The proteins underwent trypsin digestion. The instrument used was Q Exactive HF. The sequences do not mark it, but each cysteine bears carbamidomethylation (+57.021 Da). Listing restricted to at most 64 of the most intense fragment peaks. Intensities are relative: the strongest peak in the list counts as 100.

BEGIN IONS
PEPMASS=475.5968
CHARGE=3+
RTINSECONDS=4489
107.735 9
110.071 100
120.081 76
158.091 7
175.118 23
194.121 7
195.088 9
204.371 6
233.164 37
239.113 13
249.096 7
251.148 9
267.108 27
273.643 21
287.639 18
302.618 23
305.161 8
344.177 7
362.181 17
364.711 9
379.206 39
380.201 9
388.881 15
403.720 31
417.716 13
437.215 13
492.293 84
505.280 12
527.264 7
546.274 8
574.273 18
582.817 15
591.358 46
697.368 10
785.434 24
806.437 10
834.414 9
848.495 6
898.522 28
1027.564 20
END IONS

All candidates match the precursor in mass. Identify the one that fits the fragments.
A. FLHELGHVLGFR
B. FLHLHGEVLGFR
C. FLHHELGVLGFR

FLHELGHVLGFR (A).

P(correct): 0.99
Assignments: H immonium 110.07 | F immonium 120.08 | y1-NH3 158.09 | y1 175.12 | int. GH 195.09 | a2 233.16 | int. HE-CO 239.11 | int. HE-H2O 249.10 | int. LH 251.15 | int. HE 267.11 | y2-NH3 305.16 | y3-NH3 362.18 | y6^2 364.71 | y3 379.21 | b3-H2O 380.20 | y10^3 388.88 | b7^2 417.72 | int. HELG 437.22 | y4 492.29 | y9-H2O^2 505.28 | b4 527.26 | y10^2 582.82 | y5 591.36 | b6 697.37 | y7 785.43 | b7 834.41 | y8 898.52 | y9 1027.56